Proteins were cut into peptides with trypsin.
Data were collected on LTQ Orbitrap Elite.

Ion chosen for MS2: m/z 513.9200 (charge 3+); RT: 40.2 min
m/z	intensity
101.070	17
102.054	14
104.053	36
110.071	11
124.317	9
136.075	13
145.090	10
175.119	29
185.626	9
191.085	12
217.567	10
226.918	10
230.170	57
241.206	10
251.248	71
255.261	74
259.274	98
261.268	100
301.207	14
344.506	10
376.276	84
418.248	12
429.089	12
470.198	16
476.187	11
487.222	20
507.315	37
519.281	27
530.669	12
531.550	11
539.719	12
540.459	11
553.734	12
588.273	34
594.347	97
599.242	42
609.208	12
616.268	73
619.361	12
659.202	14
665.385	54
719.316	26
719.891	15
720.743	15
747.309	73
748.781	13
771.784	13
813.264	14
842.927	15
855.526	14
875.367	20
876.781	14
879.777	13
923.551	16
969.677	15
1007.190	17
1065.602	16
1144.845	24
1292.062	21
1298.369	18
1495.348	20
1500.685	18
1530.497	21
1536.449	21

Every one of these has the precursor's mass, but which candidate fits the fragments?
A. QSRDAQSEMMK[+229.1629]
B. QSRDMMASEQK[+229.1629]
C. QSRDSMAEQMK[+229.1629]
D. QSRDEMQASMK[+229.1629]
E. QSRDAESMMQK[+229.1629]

Option D: QSRDEMQASMK[+229.1629]. Count of matched b and y ions: 3 for A, 2 for B, 3 for C, 8 for D and 2 for E.

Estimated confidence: secure, 99%
Identified fragments:
101.070,a1
102.054,imm(E)
104.053,imm(M)
230.170,intact tag
376.276,y1
470.198,b4-17
487.222,b4
507.315,y2
588.273,a5
594.347,y3
599.242,b5-17
616.268,b5
665.385,y4
719.316,a6
747.309,b6
875.367,b7